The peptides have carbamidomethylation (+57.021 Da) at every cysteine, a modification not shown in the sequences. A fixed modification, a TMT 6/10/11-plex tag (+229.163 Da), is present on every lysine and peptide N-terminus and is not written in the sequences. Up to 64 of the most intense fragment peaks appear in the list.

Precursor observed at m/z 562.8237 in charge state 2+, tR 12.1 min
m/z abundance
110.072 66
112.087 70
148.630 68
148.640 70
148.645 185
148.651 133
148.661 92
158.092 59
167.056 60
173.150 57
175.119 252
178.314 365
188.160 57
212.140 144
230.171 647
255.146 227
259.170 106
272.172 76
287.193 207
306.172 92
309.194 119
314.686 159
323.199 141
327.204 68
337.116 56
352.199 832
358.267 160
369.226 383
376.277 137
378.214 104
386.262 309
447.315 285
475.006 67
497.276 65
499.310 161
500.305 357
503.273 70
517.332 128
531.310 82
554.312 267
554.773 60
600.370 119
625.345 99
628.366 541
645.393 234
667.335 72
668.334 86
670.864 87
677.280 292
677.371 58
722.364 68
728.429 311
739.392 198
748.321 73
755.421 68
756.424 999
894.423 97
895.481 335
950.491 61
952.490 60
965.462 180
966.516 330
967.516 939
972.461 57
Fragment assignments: 175.119 y1, 272.172 y2, 369.226 y3, 625.345 y5, 739.392 y6, 287.193 b1, 386.262 b2, 500.305 b3, 628.366 b4, 756.424 b5, 158.092 y1-NH3, 255.146 y2-NH3, 352.199 y3-NH3, 722.364 y6-NH3, 358.267 a2, 600.370 a4, 728.429 a5, 554.312 parent-NH3 2+, 112.087 Imm-R-NH3, 230.171 tag ion
Sequence: GVNQQPPR (confidence 0.99)
Modifications: only the fixed ones
Chemical formula: C45[13C]4H82N15[15N]O14
Precursor error: +2.4 ppm
Cleavages seen: 7 of 7
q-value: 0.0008
Order taken from the database: none

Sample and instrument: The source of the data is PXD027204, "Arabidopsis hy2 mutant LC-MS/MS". The sample originates from Arabidopsis thaliana. Recorded for this sample: strain: Col-4; material: seedlings; genotype: wild type; medium: half-strength Murashige and Skoog, 1% sucrose, agar; fraction: 5. Digestion: trypsin. For these measurements the instrument was Orbitrap Fusion Lumos and fragmentation was done by HCD.